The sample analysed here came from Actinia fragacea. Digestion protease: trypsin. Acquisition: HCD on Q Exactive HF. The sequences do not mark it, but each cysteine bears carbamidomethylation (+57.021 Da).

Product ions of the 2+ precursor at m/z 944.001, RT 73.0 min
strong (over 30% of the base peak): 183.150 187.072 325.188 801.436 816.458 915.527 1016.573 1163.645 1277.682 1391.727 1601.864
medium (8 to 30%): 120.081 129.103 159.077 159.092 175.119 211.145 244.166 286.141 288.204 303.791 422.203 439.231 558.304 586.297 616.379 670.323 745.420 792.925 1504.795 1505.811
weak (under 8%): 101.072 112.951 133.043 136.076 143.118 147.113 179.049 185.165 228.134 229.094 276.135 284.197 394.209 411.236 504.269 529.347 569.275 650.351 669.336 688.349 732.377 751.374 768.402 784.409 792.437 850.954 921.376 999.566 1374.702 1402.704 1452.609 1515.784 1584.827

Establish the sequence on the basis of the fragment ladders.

The 2+ precursor at m/z 944.001 corresponds to a neutral mass of 1885.987 Da.

y ladder, starting at 19.018 for water plus a proton, read from the C-terminus:
y1 175.119: +156.101 = R
y2 288.204: +113.085 = L/I
y4 529.347: +241.143 = a mass that would fit L/I + Q
y5 616.379: +87.032 = S
y6 745.420: +129.041 = E
y7 816.458: +71.038 = A
y8 915.527: +99.069 = V
y9 1016.573: +101.046 = T
y10 1163.645: +147.072 = F
y11 1277.682: +114.037 = N
y12 1391.727: +114.045 = N
y14 1601.864: +210.137 = a mass that would fit L/I + P
Subtract the last y ion from the whole peptide (MH+): 285.13 = a mass that would fit E + R, or V + W

Stepping through the b ions from the N-terminus, beginning from a proton (1.007):
b 187.072: +186.065 = a mass that would fit W, or A + D, or E + G
b 286.141: +99.069 = V

Together the steps give [186.065 Da]V[210.137 Da]NNFTVAES[241.143 Da]LR, with each open stretch written as its mass. Mass does not tell L from I, so L stands for either.

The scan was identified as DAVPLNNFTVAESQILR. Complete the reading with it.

186.065 Da is DA, whose residues add up to 186.064.
210.137 Da is PL, whose residues add up to 210.137.
241.143 Da is QI, whose residues add up to 241.143.
Whole peptide: calculated 1885.990 Da, measured 1885.987.

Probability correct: 0.99
Ions assigned: 175.119 [y1 +R]; 288.204 [y2 +L]; 529.347 [y4 +QI]; 616.379 [y5 +S]; 745.420 [y6 +E]; 816.458 [y7 +A]; 915.527 [y8 +V]; 1016.573 [y9 +T]; 1163.645 [y10 +F]; 1277.682 [y11 +N]; 1391.727 [y12 +N]; 1601.864 [y14 +PL]; 801.436 [y14^2+]; 187.072 [b2 +DA]; 286.141 [b3 +V]; 1374.702 [y12-NH3]; 1584.827 [y14-NH3]; 792.437 [y14-H2O^2+]; 792.925 [y14-NH3^2+]; 159.077 [a2]; 183.150 [internal-PL-CO]; 211.145 [internal-PL]; 228.134 [internal-LN]; 229.094 [internal-NN]; 325.188 [internal-PLN]; 439.231 [internal-PLNN]; 586.297 [internal-PLNNF]; 101.072 [immonium Q]; 120.081 [immonium F]